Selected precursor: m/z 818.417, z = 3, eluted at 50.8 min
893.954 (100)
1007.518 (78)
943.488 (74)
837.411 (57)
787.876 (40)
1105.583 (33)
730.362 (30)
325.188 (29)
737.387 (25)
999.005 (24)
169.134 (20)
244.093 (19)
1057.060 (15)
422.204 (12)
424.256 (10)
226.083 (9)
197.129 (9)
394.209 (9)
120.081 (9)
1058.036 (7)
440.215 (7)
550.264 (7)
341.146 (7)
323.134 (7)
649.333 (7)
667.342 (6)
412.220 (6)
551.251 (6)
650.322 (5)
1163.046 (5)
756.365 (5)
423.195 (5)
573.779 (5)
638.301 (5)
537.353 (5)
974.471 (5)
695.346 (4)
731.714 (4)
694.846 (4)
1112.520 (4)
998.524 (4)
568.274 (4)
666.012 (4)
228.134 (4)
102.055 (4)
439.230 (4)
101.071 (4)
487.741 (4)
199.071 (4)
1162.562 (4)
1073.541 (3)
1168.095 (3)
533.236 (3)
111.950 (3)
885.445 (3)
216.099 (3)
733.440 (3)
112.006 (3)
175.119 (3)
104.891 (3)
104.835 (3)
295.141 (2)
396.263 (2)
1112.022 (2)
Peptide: ENPVQVLVDALENSGPREETTR
ID confidence: 0.99
Alternatives: none close
Modified residues: none | Chemical formula: C102H169N31O39 | Monoisotopic mass: 2452.2194 Da | Explained intensity: 87% | Backbone bonds with an ion: 12 of 21 | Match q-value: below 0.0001 | Protein match: Small ribosomal subunit protein uS7 (rps7, Q6LXI3) | Location: 89-110 | Precursor neutral mass: 2452.229 Da | Residues whose order the peaks leave open: E1-N2, N13-T21
What each peak is:
893.954 (100) <y16^2+>
1007.518 (78) <y18^2+>
943.488 (74) <y17^2+>
837.411 (57) <y15^2+>
787.876 (40) <y14^2+>
1105.583 (33) <y20^2+>
730.362 (30) <y13^2+>
325.188 (29) <internal PVQ>
737.387 (25) <y20^3+>
999.005 (24) <y18-NH3^2+>
169.134 (20) <internal PV-CO>
244.093 (19) <b2>
1057.060 (15) <y19^2+>
422.204 (12) <b4-H2O>
424.256 (10) <internal PVQV>
226.083 (9) <b2-H2O>
197.129 (9) <internal PV>
394.209 (9) <?>
120.081 (9) <?>
1058.036 (7) <?>
440.215 (7) <b4>
550.264 (7) <b5-H2O>
341.146 (7) <b3>
323.134 (7) <b3-H2O>
649.333 (7) <b6-H2O>
667.342 (6) <b6>
412.220 (6) <a4>
551.251 (6) <b5-NH3>
650.322 (5) <b6-NH3>
1163.046 (5) <?>
756.365 (5) <?>
423.195 (5) <?>
573.779 (5) <y10^2+>
638.301 (5) <y11^2+>
537.353 (5) <?>
974.471 (5) <?>
695.346 (4) <y12^2+ isotope>
731.714 (4) <?>
694.846 (4) <y12^2+>
1112.520 (4) <?>
998.524 (4) <?>
568.274 (4) <b5>
666.012 (4) <?>
228.134 (4) <internal VQ>
102.055 (4) <a1>
439.230 (4) <internal NPVQ>
101.071 (4) <imm. Q>
487.741 (4) <?>
199.071 (4) <?>
1162.562 (4) <?>
1073.541 (3) <?>
1168.095 (3) <?>
533.236 (3) <?>
111.950 (3) <?>
885.445 (3) <y16-NH3^2+>
216.099 (3) <a2>
733.440 (3) <?>
112.006 (3) <?>
175.119 (3) <y1>
104.891 (3) <?>
104.835 (3) <?>
295.141 (2) <?>
396.263 (2) <?>
1112.022 (2) <?>

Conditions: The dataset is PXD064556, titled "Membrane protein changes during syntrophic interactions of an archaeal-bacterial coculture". Species listed for the study: Nitratidesulfovibrio vulgaris str. Hildenborough and Methanococcus maripaludis S2. Recorded for this sample: treatment: monoculture; material: whole cells; medium: CCMA medium, anaerobic, 37 °C; time: stationary phase. The digestion used trypsin. Note that the data were acquired on Orbitrap Exploris 480 with HCD fragmentation.